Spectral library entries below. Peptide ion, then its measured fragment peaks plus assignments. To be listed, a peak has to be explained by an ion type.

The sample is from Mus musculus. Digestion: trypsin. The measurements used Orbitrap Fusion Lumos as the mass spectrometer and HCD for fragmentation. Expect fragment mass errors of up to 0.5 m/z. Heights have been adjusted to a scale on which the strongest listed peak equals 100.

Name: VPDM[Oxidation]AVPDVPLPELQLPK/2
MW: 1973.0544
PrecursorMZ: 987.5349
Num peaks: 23
147.21 8 y1+
227.08 8 y2-NH3+
244.09 24 y2+
312.20 10 b3+
357.23 18 y3+
431.14 24 a4+
468.32 12 y4-NH3+
502.27 20 a5+
530.23 61 b5+
531.28 10 b5+ iso1
581.39 11 y5-NH3+
601.36 28 a6+
629.28 41 b6+
630.24 10 b6+ iso1
824.56 20 y7+
841.47 11 b8+
940.50 10 b9+
1034.66 25 y9+
1035.72 11 y9+ iso1
1133.78 13 y10+
1150.65 11 b11+
1345.81 100 y12+
1346.83 45 y12+ iso1
Match confidence: high